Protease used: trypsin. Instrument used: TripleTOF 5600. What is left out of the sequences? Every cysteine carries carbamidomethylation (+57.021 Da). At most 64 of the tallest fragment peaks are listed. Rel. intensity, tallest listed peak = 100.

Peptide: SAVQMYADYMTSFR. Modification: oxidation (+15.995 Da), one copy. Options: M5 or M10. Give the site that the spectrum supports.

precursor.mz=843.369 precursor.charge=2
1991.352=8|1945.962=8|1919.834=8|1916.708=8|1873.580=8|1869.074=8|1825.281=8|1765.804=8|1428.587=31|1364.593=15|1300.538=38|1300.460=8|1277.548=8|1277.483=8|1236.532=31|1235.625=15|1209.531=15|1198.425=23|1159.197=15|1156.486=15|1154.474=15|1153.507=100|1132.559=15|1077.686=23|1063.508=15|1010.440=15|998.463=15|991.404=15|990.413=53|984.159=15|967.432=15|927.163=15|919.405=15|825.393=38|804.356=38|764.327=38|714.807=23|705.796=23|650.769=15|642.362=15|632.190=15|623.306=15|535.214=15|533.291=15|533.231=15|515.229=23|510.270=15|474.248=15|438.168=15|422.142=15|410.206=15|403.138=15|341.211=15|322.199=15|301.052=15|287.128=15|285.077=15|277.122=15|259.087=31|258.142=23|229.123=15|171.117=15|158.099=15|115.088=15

A fit to b5 at 533.231, y6 at 804.356 and y9 at 1153.507 is obtained with M5 and not with M10. The modification is located at M5, i.e. SAVQM[+15.9949]YADYMTSFR.

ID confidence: 99%
Peak labels: 258.142 -> b3 | 510.270 -> y4 | 515.229 -> b5-H2O | 533.231 -> b5 | 623.306 -> y5-H2O | 650.769 -> y10²⁺ | 705.796 -> y11-H2O²⁺ | 714.807 -> y11²⁺ | 764.327 -> y12²⁺ | 804.356 -> y6 | 919.405 -> y7 | 1153.507 -> y9 | 1236.532 -> y10-CH4SO | 1300.538 -> y10 | 1364.593 -> y11-CH4SO | 1428.587 -> y11